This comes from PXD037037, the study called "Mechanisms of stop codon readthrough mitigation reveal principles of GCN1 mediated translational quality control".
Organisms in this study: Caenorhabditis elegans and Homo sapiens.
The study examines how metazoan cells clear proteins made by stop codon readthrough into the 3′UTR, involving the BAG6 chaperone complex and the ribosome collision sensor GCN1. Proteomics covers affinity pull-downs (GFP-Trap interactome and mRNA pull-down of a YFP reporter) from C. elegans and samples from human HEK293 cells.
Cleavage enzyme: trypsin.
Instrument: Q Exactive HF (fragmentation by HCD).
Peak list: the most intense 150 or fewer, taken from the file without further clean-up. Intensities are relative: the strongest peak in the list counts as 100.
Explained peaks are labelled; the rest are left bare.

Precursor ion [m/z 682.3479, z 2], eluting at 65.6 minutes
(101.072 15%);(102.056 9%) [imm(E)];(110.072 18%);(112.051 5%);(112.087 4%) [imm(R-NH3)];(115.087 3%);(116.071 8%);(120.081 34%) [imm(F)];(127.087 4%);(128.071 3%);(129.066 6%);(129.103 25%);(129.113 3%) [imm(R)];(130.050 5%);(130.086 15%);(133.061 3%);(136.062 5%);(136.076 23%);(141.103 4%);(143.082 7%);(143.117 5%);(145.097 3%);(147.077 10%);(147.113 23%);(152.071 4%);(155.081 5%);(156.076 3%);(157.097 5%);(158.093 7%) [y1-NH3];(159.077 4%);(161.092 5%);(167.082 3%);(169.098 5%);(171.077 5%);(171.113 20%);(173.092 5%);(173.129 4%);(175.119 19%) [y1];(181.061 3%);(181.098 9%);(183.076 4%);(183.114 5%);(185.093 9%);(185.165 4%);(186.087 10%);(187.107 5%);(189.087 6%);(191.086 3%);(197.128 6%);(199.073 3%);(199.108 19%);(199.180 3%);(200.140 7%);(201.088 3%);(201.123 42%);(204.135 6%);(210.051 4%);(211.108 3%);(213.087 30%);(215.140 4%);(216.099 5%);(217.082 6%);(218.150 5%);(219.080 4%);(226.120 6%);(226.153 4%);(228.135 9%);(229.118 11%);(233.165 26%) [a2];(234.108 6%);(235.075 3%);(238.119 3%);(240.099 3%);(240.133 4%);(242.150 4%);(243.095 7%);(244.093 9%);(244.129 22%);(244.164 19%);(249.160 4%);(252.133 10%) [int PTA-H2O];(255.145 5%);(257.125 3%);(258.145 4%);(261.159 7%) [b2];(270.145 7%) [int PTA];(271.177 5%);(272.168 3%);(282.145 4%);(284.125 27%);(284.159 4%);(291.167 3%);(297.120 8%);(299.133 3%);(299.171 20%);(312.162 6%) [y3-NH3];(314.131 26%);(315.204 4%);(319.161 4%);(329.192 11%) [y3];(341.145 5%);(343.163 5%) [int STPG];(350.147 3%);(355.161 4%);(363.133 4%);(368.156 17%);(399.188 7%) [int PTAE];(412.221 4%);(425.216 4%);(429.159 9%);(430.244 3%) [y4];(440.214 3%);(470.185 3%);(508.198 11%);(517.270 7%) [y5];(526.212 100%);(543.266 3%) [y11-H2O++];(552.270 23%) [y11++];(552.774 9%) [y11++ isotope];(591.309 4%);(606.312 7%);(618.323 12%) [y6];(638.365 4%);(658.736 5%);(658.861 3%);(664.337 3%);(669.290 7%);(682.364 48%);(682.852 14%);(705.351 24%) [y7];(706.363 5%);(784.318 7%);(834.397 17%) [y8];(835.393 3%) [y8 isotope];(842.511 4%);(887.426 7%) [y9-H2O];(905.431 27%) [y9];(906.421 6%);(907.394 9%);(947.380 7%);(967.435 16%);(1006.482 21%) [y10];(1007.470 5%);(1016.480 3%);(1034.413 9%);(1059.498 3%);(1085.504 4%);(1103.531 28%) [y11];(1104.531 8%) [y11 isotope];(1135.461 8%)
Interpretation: IFPTAESTSTPGR
Est. probability: 0.99
Theoretical neutral mass: 1362.6779 Da
Mass error: +2.4 ppm
Intensity explained: 25%
From protein: Incenp-like protein ICP-1 (icp-1, G5EE37)
Location: 311-323
Species: Caenorhabditis elegans
Measured neutral mass: 1362.681 Da